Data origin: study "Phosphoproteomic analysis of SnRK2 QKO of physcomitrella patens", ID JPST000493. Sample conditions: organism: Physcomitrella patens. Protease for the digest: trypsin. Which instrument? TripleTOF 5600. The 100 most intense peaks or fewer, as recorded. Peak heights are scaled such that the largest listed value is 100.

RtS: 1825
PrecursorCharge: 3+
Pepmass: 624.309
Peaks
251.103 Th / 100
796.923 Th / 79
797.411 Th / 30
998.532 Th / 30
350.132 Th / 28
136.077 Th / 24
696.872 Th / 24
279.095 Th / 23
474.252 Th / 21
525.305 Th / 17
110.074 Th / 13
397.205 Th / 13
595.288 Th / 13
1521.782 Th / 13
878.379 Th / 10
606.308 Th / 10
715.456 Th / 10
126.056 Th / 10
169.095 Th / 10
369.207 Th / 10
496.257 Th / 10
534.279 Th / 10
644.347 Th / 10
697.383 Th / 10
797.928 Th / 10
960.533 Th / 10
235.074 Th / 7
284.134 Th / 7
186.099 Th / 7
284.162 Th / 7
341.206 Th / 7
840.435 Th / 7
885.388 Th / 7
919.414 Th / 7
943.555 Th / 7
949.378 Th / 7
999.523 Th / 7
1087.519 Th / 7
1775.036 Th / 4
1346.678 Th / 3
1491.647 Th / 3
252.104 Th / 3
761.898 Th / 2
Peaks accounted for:
- 251.103: a2
- 350.132: b3
- 696.872: y14^2
- 279.095: b2
- 474.252: y5
- 397.205: internal-PADL
- 1521.782: y15
- 169.095: internal-PA
- 369.207: internal-PALS
- 252.104: a2 iso1
Sequence: DYAEGSLHPADLKPALSS (good, 90%)
Formula: C82H127N21O29 | Monoisotopic mass: 1869.9109 Da | Intensity explained: 38% | Bond coverage: 4 of 17 | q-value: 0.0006 | Precursor neutral mass: 1869.905 Da | Termini: one end was not made by the enzyme | Residues whose order the peaks leave open: D1-Y2, G5-K13, P14-S18